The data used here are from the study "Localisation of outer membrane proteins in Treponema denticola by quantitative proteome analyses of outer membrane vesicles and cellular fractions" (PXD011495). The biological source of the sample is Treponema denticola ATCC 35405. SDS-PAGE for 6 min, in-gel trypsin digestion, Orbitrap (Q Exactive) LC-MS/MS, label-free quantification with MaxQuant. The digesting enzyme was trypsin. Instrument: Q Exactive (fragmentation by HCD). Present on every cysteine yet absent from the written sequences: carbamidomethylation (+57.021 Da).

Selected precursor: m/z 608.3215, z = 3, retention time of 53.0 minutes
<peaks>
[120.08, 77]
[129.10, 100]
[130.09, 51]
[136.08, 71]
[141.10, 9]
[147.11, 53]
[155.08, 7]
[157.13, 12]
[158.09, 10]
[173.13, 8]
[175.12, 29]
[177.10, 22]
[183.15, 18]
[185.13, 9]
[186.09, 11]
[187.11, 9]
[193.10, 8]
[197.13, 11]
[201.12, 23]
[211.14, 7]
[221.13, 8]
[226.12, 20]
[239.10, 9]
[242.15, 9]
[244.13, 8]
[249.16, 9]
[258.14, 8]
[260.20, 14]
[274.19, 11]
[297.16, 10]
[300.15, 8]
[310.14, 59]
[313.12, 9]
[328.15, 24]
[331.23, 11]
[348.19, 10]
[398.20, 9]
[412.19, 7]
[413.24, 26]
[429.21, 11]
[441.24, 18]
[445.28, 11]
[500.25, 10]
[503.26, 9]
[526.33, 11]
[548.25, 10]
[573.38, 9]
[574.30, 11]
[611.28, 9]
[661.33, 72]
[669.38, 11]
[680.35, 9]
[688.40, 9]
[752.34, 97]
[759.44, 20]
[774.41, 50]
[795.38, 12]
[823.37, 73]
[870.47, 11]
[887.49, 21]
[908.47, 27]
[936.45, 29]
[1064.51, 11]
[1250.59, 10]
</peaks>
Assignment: GFFREDALQADKNAIK, probability 99%
Modifications: none | Cleavages seen: 10 of 15 | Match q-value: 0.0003 | Neutral mass: 1821.943 Da | Order not shown by the fragments: G1-D6
Marked peaks: 120.08 is imm. F, 129.10 is y1-H2O, 130.09 is y1-NH3, 147.11 is y1, 177.10 is a2, 260.20 is y2, 300.15 is internal DAL, 331.23 is y3, 412.19 is b7++, 429.21 is internal ADKN, 445.28 is y4, 548.25 is internal FRED, 573.38 is y5, 688.40 is y6, 752.34 is b6, 759.44 is y7, 795.38 is a7, 823.37 is b7, 870.47 is y8-NH3, 887.49 is y8, 908.47 is a8, 936.45 is b8, 1064.51 is b9, 1250.59 is b11